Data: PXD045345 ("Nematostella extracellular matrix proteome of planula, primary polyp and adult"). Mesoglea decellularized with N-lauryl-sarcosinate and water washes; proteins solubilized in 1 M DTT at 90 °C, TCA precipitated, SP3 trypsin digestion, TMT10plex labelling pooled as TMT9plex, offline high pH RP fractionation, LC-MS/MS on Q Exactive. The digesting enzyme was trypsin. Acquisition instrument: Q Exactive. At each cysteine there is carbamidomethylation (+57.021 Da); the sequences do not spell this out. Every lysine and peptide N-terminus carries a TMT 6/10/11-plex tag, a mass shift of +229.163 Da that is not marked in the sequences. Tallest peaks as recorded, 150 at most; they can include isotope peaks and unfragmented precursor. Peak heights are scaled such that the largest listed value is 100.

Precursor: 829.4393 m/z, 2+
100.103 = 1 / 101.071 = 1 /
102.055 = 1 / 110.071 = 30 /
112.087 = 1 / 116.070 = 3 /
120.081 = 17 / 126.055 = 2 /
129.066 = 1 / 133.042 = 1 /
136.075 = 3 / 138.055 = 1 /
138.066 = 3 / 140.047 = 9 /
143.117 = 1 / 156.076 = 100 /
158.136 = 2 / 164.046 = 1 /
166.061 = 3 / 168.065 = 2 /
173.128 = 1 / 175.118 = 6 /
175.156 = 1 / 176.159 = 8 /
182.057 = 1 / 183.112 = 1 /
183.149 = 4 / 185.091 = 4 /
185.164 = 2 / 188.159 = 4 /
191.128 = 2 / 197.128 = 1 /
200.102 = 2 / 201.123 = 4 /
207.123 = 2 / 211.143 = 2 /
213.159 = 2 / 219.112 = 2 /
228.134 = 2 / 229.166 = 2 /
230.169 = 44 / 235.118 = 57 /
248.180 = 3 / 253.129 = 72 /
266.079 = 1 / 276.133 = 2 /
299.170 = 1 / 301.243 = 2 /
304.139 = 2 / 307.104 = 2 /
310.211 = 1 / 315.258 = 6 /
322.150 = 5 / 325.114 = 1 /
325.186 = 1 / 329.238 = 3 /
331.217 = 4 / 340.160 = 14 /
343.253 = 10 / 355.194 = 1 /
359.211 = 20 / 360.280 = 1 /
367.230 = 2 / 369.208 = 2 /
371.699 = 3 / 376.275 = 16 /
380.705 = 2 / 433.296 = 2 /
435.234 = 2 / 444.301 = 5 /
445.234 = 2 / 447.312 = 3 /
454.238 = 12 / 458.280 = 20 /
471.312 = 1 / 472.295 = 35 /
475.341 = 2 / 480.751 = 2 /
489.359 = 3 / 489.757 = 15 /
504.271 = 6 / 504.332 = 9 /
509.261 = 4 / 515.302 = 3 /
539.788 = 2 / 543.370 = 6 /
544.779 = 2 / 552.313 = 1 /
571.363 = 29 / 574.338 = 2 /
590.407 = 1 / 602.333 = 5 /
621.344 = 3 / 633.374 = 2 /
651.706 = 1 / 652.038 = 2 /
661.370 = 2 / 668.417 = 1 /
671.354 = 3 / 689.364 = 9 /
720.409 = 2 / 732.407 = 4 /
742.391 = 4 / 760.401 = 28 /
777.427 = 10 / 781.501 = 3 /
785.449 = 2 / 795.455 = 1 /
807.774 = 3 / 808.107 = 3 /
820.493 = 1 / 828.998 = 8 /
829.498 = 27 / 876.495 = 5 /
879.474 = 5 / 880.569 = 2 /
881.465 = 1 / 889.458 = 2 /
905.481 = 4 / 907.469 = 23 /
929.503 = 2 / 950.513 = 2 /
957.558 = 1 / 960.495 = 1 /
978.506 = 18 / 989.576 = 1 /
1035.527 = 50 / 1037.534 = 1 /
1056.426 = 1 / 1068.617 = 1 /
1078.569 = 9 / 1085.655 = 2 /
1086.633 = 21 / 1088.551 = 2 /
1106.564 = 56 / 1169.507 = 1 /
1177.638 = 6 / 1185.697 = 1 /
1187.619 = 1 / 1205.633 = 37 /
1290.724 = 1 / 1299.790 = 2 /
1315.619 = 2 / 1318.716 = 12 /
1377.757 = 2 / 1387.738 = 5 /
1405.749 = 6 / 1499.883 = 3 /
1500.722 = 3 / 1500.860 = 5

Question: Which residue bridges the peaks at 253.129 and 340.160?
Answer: Observed 87.031, residue mass 87.032, matched to serine (S).

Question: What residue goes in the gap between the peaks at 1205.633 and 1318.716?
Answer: The step is 113.083; leucine or isoleucine (L/I) has residue mass 113.084 and matches it.

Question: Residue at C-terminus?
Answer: H = histidine.

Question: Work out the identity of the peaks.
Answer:
m/z 156.076: y1
m/z 253.129: y2
m/z 340.160: y3
m/z 552.313: y5
m/z 1315.619: y14
m/z 343.253: b1
m/z 458.280: b2
m/z 515.302: b3
m/z 602.333: b4
m/z 689.364: b5
m/z 760.401: b6
m/z 907.469: b7
m/z 978.506: b8
m/z 1035.527: b9
m/z 1106.564: b10
m/z 1205.633: b11
m/z 1318.716: b12
m/z 1405.749: b13
m/z 138.066: y1-H2O
m/z 235.118: y2-H2O
m/z 322.150: y3-H2O
m/z 435.234: y4-H2O
m/z 671.354: b5-H2O
m/z 742.391: b6-H2O
m/z 889.458: b7-H2O
m/z 960.495: b8-H2O
m/z 1088.551: b10-H2O
m/z 1187.619: b11-H2O
m/z 1387.738: b13-H2O
m/z 315.258: a1
m/z 574.338: a4
m/z 661.370: a5
m/z 732.407: a6
m/z 879.474: a7
m/z 950.513: a8
m/z 1078.569: a10
m/z 1177.638: a11
m/z 1290.724: a12
m/z 1377.757: a13
m/z 101.071: internal AG-CO
m/z 129.066: internal AG
m/z 173.128: internal IS-CO
m/z 183.112: internal IS-H2O
m/z 185.091: internal SP
m/z 185.164: internal VI-CO
m/z 200.102: internal AGA
m/z 201.123: internal IS
m/z 213.159: internal VI
m/z 219.112: internal AF
m/z 228.134: internal GAV
m/z 276.133: internal FAG
m/z 299.170: internal AGAV
m/z 110.071: H immonium
m/z 120.081: F immonium
m/z 230.169: tag ion

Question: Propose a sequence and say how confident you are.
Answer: LDGSSAFAGAVISPH
Est. probability: 0.99
Other possibilities: -

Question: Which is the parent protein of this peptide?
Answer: Pyruvate carboxylase (NEMVEDRAFT_v1g178585, A7RIZ1), residues 420 to 434 (other genes whose proteins hold it: 1).

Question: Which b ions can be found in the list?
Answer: b1, b2, b3, b4, b5, b6, b7, b8, b9, b10, b11, b12 and b13.

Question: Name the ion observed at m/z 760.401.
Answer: You are looking at b6 at m/z 760.401, which corresponds to the first 6 residues (LDGSSA), charge 1+.